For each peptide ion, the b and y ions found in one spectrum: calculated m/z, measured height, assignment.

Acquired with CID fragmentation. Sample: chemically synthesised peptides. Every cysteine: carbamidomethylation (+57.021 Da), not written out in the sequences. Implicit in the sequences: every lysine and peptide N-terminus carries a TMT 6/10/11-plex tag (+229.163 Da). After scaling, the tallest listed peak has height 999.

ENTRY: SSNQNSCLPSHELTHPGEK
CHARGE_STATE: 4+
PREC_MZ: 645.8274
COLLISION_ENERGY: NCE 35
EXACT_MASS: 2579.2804
317.202;10 <b1>,
330.200;230 <y4++>,
376.276;50 <y1>,
398.729;20 <y5++>,
404.234;20 <b2>,
426.233;30 <y9+++>,
455.244;10 <y10+++>,
487.595;160 <y11+++>,
505.318;70 <y2>,
518.277;50 <b3>,
525.289;10 <y12+++>,
562.340;130 <y3>,
570.317;30 <y8++>,
578.633;20 <y13+++>,
607.644;30 <y14+++>,
659.393;230 <y4>,
682.362;60 <y10++>,
692.664;20 <b17+++>,
721.338;40 <b11++>,
730.888;999 <y11++>,
735.678;20 <b18+++>,
760.379;50 <b5>,
785.859;40 <b12++>,
787.430;130 <y12++>,
796.451;30 <y5>,
842.402;50 <b13++>,
847.411;30 <b6>,
867.446;120 <y13++>,
892.925;100 <b14++>,
897.499;20 <y6>,
910.962;80 <y14++>,
961.455;220 <b15++>,
967.983;20 <y15++>,
1007.441;60 <b7>,
1010.583;10 <y7>,
1120.525;60 <b8>

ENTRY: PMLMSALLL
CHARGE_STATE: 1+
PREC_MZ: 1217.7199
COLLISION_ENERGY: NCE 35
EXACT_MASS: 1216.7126
458.263;30 <b2>,
571.348;80 <b3>,
702.388;160 <b4>,
789.420;130 <b5>,
860.457;370 <b6>,
973.541;879 <b7>,
1086.625;999 <b8>

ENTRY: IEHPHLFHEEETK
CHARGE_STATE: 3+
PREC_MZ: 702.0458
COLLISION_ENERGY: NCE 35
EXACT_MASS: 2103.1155
239.165;20 <y2++>,
303.687;10 <y3++>,
305.182;10 <b3++>,
343.254;100 <b1>,
353.708;10 <b4++>,
376.276;370 <y1>,
422.237;679 <b5++>,
432.729;50 <y5++>,
472.297;430 <b2>,
477.323;480 <y2>,
478.779;779 <b6++>,
501.259;529 <y6++>,
552.314;729 <b7++>,
574.793;250 <y7++>,
606.366;769 <y3>,
609.356;929 <b3>,
620.843;849 <b8++>,
631.335;370 <y8++>,
685.364;999 <b9++>,
706.409;30 <b4>,
735.409;779 <y4>,
748.391;989 <y10++>,
749.886;420 <b10++>,
814.407;490 <b11++>,
816.920;150 <y11++>,
843.467;350 <b5>,
864.451;739 <y5>,
881.442;120 <y12++>,
956.552;270 <b6>,
1001.510;549 <y6>,
1103.620;370 <b7>,
1148.578;340 <y7>,
1261.663;100 <y8>,
1398.721;20 <y9>,
1495.774;10 <y10>

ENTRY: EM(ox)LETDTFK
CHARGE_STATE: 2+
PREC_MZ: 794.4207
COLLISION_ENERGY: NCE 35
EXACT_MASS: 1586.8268
376.276;125 <y1>,
624.392;999 <y3>,
840.466;250 <y5>,
964.449;500 <b6>,
969.509;125 <y6>

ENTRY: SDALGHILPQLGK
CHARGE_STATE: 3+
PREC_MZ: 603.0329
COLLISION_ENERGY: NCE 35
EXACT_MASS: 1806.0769
337.724;10 <y4++>,
376.276;247 <y1>,
386.250;412 <y5++>,
405.719;515 <b6++>,
432.229;62 <b2>,
433.297;258 <y2>,
442.792;82 <y6++>,
462.261;814 <b7++>,
499.334;62 <y7++>,
503.266;31 <b3>,
518.803;999 <b8++>,
546.381;206 <y3>,
567.863;51 <y8++>,
596.374;185 <y9++>,
616.350;21 <b4>,
631.359;113 <b10++>,
652.916;21 <y10++>,
673.372;113 <b5>,
674.440;82 <y4>,
687.901;216 <b11++>,
688.435;175 <y11++>,
716.411;41 <b12++>,
745.948;21 <y12++>,
771.493;876 <y5>,
810.431;82 <b6>,
884.577;113 <y6>,
923.515;62 <b7>,
997.661;10 <y7>,
1036.599;227 <b8>

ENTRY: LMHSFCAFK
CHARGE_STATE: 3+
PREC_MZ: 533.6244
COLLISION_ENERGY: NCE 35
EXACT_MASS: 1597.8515
262.176;10 <y2++>,
306.180;130 <b3++>,
343.254;20 <b1>,
349.696;450 <b4++>,
376.276;440 <y1>,
377.710;270 <y4++>,
423.231;310 <b5++>,
451.244;120 <y5++>,
474.295;120 <b2>,
494.760;210 <y6++>,
503.246;999 <b6++>,
523.344;809 <y2>,
538.765;90 <b7++>,
563.289;20 <y7++>,
594.381;709 <y3>,
611.354;320 <b3>,
612.299;270 <b8++>,
698.386;180 <b4>,
754.412;529 <y4>,
845.454;90 <b5>,
901.480;80 <y5>,
988.512;30 <y6>

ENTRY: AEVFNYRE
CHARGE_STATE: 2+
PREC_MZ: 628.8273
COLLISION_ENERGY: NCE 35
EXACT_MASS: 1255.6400
301.207;161 <b1>,
304.162;32 <y2>,
430.250;516 <b2>,
467.225;129 <y3>,
529.318;451 <b3>,
555.301;999 <b7++>,
581.268;97 <y4>,
676.387;419 <b4>,
728.336;258 <y5>,
790.430;774 <b5>,
827.405;580 <y6>,
953.493;354 <b6>,
956.447;354 <y7>

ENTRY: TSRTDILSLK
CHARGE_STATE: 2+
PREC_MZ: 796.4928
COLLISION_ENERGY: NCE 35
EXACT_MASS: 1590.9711
331.218;42 <b1>,
376.276;583 <y1>,
395.716;21 <b5++>,
452.258;42 <b6++>,
489.360;208 <y2>,
552.317;62 <b8++>,
574.351;146 <b3>,
576.392;500 <y3>,
587.871;42 <y8++>,
608.859;83 <b9++>,
631.388;146 <y9++>,
675.399;83 <b4>,
689.476;354 <y4>,
790.426;687 <b5>,
802.560;999 <y5>,
903.510;229 <b6>,
917.587;146 <y6>,
1016.594;229 <b7>,
1018.635;146 <y7>,
1103.626;125 <b8>,
1174.736;21 <y8>,
1216.710;291 <b9>,
1261.768;21 <y9>

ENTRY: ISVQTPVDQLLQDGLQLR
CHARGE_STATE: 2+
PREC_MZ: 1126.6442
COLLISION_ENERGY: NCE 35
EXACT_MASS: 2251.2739
343.254;90 <b1>,
416.262;30 <y3>,
430.286;130 <b2>,
528.314;30 <y9++>,
529.346;190 <y4>,
586.367;999 <y5>,
657.413;360 <b4>,
699.391;10 <y12++>,
701.394;100 <y6>,
747.917;10 <y13++>,
758.461;420 <b5>,
798.441;10 <y14++>,
829.453;90 <y7>,
855.514;10 <b6>,
942.537;100 <y8>,
954.582;100 <b7>,
955.521;20 <y17++>,
1055.621;50 <y9>,
1069.609;729 <b8>,
1183.679;689 <y10>,
1197.668;70 <b9>,
1298.706;140 <y11>,
1310.752;90 <b10>,
1397.775;20 <y12>,
1423.836;100 <b11>,
1494.828;759 <y13>,
1551.894;120 <b12>,
1595.875;230 <y14>,
1666.921;649 <b13>,
1723.934;140 <y15>,
1823.002;60 <y16>,
1837.027;40 <b15>,
1910.034;210 <y17>,
1965.085;20 <b16>

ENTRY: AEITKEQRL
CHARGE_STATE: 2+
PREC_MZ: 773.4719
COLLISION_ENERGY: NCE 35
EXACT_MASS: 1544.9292
273.156;40 <y4++>,
288.203;20 <y2>,
301.207;90 <b1>,
416.262;400 <y3>,
430.250;270 <b2>,
451.785;10 <y5++>,
501.323;20 <b5++>,
502.309;50 <y6++>,
543.334;110 <b3>,
545.304;50 <y4>,
558.851;110 <y7++>,
565.845;80 <b6++>,
623.372;50 <y8++>,
629.874;90 <b7++>,
644.382;50 <b4>,
707.925;999 <b8++>,
902.562;80 <y5>,
1001.640;80 <b5>,
1003.610;210 <y6>,
1116.694;210 <y7>,
1130.682;589 <b6>,
1245.736;150 <y8>,
1258.741;70 <b7>

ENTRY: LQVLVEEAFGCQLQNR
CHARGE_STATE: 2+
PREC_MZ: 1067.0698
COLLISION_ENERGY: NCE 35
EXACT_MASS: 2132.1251
343.254;230 <b1>,
417.220;60 <y3>,
471.313;809 <b2>,
530.305;80 <y4>,
570.381;789 <b3>,
658.363;100 <y5>,
683.465;999 <b4>,
782.534;799 <b5>,
818.394;130 <y6>,
875.415;649 <y7>,
911.576;649 <b6>,
1022.484;679 <y8>,
1040.619;729 <b7>,
1093.521;739 <y9>,
1111.656;599 <b8>,
1222.563;649 <y10>,
1258.724;360 <b9>,
1315.746;140 <b10>,
1351.606;959 <y11>,
1450.674;729 <y12>,
1475.777;70 <b11>,
1563.758;679 <y13>,
1603.835;80 <b12>,
1662.827;280 <y14>,
1716.919;90 <b13>,
1790.885;230 <y15>,
1844.978;50 <b14>,
1959.021;70 <b15>